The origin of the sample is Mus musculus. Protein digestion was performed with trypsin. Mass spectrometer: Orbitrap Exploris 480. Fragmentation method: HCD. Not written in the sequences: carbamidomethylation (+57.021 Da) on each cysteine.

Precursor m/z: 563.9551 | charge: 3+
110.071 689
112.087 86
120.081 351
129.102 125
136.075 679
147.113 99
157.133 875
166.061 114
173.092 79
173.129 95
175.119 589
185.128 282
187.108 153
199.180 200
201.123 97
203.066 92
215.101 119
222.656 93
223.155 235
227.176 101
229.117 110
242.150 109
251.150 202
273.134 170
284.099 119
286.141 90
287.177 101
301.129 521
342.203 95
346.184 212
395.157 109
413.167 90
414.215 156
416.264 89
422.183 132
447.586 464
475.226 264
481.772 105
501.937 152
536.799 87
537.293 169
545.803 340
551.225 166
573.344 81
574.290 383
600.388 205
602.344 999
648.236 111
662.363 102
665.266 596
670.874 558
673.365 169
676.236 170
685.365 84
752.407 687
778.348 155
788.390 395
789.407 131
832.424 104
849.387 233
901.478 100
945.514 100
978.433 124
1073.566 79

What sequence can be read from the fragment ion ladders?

With a charge of 3+, the precursor at m/z 563.9551 amounts to 1688.843 Da as a neutral molecule.

Here is the y series, read from the C-terminus and starting from water plus a proton (19.018):
y1 175.119: +156.101 = R
y3 422.183: +247.064 = a gap that fits C(+57.02) + S (order open)
y4 551.225: +129.042 = E
y5 665.266: +114.041 = N
y6 778.348: +113.082 = L/I
y7 849.387: +71.039 = A
y8 978.433: +129.046 = E
Final y -> MH+: 711.42 = an unread stretch

Start at 1.007 (a proton) and follow the b series from the N-terminus:
b2 227.176: +226.169 = maybe L/I + L/I
b3 342.203: +115.027 = D

Given the precursor mass, the b ion at 342.203 and the y ion at 978.433 break bonds that are 370.22 apart: an unread stretch

Partial sequence: [226.169]D[370.22]EALNE[247.064]R. L = Leu or Ile.

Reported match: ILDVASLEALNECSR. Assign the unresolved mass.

226.169 = IL (calculated 226.168)
370.22 = VASL (calculated 370.222)
247.064 = C(+57.02)S (calculated 247.063)
Total: 1688.840 Da calculated, 1688.843 Da from the precursor.

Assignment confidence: 99%
Explained peaks: 112.087: imm. R-17 | 175.119: y1 | 199.180: a2 | 227.176: b2 | 342.203: b3 | 422.183: y3 | 551.225: y4 | 648.236: y5-17 | 665.266: y5 | 778.348: y6 | 849.387: y7 | 978.433: y8